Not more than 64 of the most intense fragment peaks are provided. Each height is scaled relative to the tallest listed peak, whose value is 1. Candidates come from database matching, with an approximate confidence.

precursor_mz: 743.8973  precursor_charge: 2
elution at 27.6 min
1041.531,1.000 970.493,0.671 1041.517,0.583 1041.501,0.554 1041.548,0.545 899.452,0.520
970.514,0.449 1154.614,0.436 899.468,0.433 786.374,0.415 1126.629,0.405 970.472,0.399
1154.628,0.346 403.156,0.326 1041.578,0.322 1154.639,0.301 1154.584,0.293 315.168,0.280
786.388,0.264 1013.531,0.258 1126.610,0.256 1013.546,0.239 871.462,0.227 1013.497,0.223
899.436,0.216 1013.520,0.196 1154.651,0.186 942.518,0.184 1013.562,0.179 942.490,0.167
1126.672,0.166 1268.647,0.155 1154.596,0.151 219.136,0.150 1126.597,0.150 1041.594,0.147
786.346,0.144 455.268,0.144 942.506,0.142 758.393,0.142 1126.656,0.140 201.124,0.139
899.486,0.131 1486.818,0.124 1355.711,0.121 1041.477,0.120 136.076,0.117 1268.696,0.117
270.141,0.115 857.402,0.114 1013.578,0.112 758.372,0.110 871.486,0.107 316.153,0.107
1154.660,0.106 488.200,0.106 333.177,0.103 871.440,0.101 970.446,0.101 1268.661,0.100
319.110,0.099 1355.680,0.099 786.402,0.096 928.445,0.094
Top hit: SEDRLGGAIAAINSI (firm)
Mods: none
Chemical formula: C62H107N19O23
Calculated monoisotopic mass: 1485.7787 Da
Intensity explained: 30%
Backbone bonds with an ion: 7 of 14
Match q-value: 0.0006
From protein: Glycosyltransferase 8 domain-containing protein 1 (GLT8D1, Q68CQ7)
Species: Homo sapiens
Order taken from the database: S1-A8
Assignments: 219.136 (y(2)) | 333.177 (y(3)) | 786.374 (b(8)) | 899.452 (b(9)) | 970.493 (b(10)) | 1041.531 (b(11)) | 1154.614 (b(12)) | 1268.661 (b(13)) | 1355.680 (b(14)) | 201.124 (y(2)-H2O) | 315.168 (y(3)-H2O) | 316.153 (y(3)-NH3) | 871.462 (a(9)) | 1013.531 (a(11))

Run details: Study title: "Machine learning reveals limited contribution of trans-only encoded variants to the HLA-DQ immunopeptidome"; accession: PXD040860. Sampled organism(s): Homo sapiens. Proteolytic digestion was not part of the sample preparation. Source instrument: TripleTOF 5600.